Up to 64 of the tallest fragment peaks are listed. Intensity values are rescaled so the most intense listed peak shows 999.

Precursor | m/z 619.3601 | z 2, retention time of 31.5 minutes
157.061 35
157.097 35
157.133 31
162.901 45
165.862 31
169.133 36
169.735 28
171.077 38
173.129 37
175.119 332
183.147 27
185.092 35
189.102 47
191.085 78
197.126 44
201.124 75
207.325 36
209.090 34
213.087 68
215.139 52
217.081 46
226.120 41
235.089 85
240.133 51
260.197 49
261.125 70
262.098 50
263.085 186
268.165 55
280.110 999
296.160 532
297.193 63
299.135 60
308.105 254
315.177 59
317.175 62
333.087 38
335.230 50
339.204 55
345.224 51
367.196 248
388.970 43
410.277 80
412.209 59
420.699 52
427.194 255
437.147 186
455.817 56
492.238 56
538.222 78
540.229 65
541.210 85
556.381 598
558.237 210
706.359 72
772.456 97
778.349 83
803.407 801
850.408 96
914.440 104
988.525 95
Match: [-17.0265]-QALAVTDPAKLK - 0.90
Mods: cyclisation to pyroglutamate on the N-terminus | Chemical formula: C56H96N14O17 | Error: -1.7 ppm | Bond coverage: 5 of 11
Peak annotations: 260.197 y2 | 268.165 a3 | 296.160 b3 | 297.193 int(PAK) | 339.204 a4 | 367.196 b4 | 410.277 int(PAKL) | 556.381 y5 | 772.456 y7

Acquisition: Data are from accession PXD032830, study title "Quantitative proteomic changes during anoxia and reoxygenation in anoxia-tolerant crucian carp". The study asks how the proteome of the anoxia-tolerant crucian carp responds to anoxia and reoxygenation. Brain, heart and liver from fish kept in normoxia, five days of anoxia, or five days of anoxia plus one day of reoxygenation (six fish per group) were analysed by label-free proteomics. Experimental condition: organism: Carassius carassius. The protease used was trypsin. Source instrument: Q Exactive.